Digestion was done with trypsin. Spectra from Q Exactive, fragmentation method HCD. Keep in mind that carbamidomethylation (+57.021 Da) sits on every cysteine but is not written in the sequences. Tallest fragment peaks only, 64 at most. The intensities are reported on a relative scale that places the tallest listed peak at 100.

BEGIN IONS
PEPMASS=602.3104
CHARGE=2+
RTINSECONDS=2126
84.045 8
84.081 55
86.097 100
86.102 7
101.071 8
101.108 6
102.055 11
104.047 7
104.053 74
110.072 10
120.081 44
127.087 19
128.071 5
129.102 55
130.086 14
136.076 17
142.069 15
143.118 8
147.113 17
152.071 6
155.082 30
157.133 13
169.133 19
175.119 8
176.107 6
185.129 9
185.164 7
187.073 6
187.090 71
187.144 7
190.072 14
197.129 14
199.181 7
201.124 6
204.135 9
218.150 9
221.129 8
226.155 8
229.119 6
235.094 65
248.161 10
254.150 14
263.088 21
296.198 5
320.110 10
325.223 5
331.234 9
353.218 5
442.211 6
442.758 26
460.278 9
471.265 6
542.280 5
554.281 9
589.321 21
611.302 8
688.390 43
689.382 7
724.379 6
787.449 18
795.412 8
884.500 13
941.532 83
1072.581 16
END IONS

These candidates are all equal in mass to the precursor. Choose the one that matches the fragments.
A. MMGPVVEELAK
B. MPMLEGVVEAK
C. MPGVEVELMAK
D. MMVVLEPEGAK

MMGPVVEELAK, candidate A. Series b and y, matched ions: 14 for A, 3 for B, 3 for C and 6 for D.

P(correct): 0.99
Matched peaks: 84.045 = immonium E-18, 84.081 = immonium K-17, 86.097 = immonium L/I, 101.108 = immonium K, 102.055 = immonium E, 104.053 = immonium M, 127.087 = internal-GP-28, 129.102 = y1-18, 130.086 = y1-17, 147.113 = y1, 155.082 = internal-GP, 157.133 = internal-LA-28, 169.133 = internal-PV-28, 185.129 = internal-LA, 197.129 = internal-PV, 201.124 = y2-17, 218.150 = y2, 229.119 = internal-VE, 235.094 = a2, 254.150 = internal-GPV, 263.088 = b2, 296.198 = internal-PVV, 320.110 = b3, 331.234 = y3, 353.218 = internal-GPVV, 442.758 = y8(2+), 460.278 = y4, 471.265 = y9(2+), 554.281 = internal-PVVEE, 589.321 = y5, 688.390 = y6, 787.449 = y7, 884.500 = y8, 941.532 = y9, 1072.581 = y10